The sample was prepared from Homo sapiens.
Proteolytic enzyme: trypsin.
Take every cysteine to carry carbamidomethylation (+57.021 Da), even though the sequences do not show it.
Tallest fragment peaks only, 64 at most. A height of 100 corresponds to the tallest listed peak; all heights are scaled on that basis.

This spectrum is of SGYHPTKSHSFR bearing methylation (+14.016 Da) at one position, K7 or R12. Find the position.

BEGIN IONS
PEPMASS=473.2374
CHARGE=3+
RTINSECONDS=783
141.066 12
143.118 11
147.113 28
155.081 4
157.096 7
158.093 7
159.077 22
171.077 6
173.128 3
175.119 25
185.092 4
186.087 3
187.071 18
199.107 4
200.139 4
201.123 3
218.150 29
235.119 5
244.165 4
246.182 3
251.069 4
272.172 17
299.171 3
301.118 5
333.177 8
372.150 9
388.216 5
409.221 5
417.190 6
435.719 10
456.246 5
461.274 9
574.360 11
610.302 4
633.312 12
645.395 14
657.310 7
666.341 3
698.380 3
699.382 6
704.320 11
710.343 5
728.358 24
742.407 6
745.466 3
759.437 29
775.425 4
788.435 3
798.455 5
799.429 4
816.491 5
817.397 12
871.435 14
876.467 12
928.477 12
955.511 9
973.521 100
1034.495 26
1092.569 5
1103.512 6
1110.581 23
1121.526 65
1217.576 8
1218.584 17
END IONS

Take y1 at 175.119, y3 at 409.221 and y5 at 633.312: this evidence fits K7 and not R12. Answer: K7 (SGYHPTK(me)SHSFR).

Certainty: 0.90
Annotated peaks: 158.093: y1-17, 175.119: y1, 388.216: y6(2+), 409.221: y3, 633.312: y5, 775.425: y6, 876.467: y7, 955.511: y8-18, 973.521: y8, 1092.569: y9-18, 1110.581: y9